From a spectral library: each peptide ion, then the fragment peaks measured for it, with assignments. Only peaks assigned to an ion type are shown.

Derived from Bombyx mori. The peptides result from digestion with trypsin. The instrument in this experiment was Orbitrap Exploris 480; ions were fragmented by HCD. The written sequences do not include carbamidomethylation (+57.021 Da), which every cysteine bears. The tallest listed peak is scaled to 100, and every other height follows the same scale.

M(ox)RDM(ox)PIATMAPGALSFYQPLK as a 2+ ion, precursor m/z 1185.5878
226.1189 8 APG internal
242.1496 5 GAL internal
260.1972 9 y2
339.2025 6 QPL internal
339.2414 3 y3-H2O
357.2503 88 y3
391.1756 5 a3
419.1712 4 b3
426.2364 4 PGALS internal
467.2989 8 y4-H2O
468.2837 15 y4-NH3
485.3105 6 y4
648.3725 9 y5
688.3124 4 b13++
712.3471 3 b6-CH4SO
753.3951 3 y14-H2O++
776.3489 3 b6
779.3721 3 b15-H2O++
783.3840 3 b7-CH4SO
795.4426 5 y6
847.3859 4 b7
882.4752 8 y7
1015.4741 5 b9-CH4SO
1079.4731 5 b9
1086.5120 22 b10-CH4SO
1150.5082 23 b10
1153.5968 63 parent-CH4SO++
1154.0979 100 parent-CH4SO++ M+1
1220.6699 18 y11
1291.7084 5 y12
1311.6298 3 b13-CH4SO
1422.7413 3 y13
1424.7135 6 b14-CH4SO
1488.7028 3 b14
1511.7412 3 b15-CH4SO
1594.8251 5 y15
1658.8077 4 b16-CH4SO
1821.8774 6 b17-CH4SO
2013.9319 6 b18
Confidence: confident

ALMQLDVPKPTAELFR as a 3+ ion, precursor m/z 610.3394
157.1338 95 a2
169.1339 16 VP-CO internal
175.1192 17 y1
185.1287 40 b2
197.1291 13 VP internal
214.1552 6 QL-CO internal
226.1554 55 PK internal
227.1560 6 PK internal M+1
229.1191 7 LD internal
233.1650 18 LF-CO internal
242.1516 7 QL internal
260.1067 46 MQ internal
261.1594 13 LF internal
322.1873 9 y2
373.1917 8 LMQ internal
417.2326 13 y7++
435.2719 6 y3
456.2470 6 QLDV internal
488.2180 14 MQLD internal
529.8036 18 y9++
579.3392 6 y10++
635.3503 6 y5
636.8527 6 y11++
693.3933 14 y12++
736.4008 10 y6
748.9155 9 y13-NH3++
757.4233 9 y13++
822.9448 10 y14++
823.4457 11 y14++ M+1
833.4533 97 y7
1058.6013 100 y9
1157.6671 9 y10
1272.6896 10 y11
Confidence: confident